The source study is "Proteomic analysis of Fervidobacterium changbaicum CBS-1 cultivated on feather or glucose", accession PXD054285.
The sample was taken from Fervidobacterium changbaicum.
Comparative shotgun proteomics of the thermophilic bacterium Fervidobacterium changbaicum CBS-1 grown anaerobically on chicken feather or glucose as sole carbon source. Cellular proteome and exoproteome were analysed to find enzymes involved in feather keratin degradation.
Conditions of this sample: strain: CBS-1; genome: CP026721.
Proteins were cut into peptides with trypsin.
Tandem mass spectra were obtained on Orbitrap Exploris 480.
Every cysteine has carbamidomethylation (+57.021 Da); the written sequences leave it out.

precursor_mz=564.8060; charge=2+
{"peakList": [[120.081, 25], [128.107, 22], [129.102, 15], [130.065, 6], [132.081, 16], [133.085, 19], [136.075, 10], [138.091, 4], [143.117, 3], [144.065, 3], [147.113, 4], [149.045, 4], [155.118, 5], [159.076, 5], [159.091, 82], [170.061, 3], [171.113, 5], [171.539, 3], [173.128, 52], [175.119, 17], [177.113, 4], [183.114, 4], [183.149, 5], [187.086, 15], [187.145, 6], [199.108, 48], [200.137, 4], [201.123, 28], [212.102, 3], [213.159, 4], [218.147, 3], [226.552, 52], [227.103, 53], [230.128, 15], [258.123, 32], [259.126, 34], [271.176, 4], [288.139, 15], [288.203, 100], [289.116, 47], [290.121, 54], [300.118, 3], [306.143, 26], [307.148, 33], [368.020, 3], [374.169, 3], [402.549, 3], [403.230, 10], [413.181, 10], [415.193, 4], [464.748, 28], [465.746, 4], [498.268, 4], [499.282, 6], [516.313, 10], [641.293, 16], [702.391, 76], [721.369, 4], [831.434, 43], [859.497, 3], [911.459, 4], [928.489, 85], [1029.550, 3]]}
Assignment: VTPEWLDIR (0.99)
Modifications: none; Calculated monoisotopic mass: 1127.5975 Da; Share of listed intensity explained: 56%; Bond coverage: 7 of 8; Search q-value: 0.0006; From protein: Transcription termination/antitermination protein NusA (nusA, A0ABX5QPX6); Location: 145-153; Precursor neutral mass: 1127.597 Da
Annotation:
y2: 288.203
y7: 928.489
immonium W: 159.091
y5: 702.391
int(PE): 227.103
a2: 173.128
int(TP): 199.108
y6: 831.434
b2: 201.123
y7++: 464.748
y1: 175.119
int(PEWLD): 641.293
y3: 403.230
int(PEW): 413.181
y4: 516.313
y4-NH3: 499.282
int(TP-CO): 171.113
b2-H2O: 183.114
y2-NH3: 271.176
y7-NH3: 911.459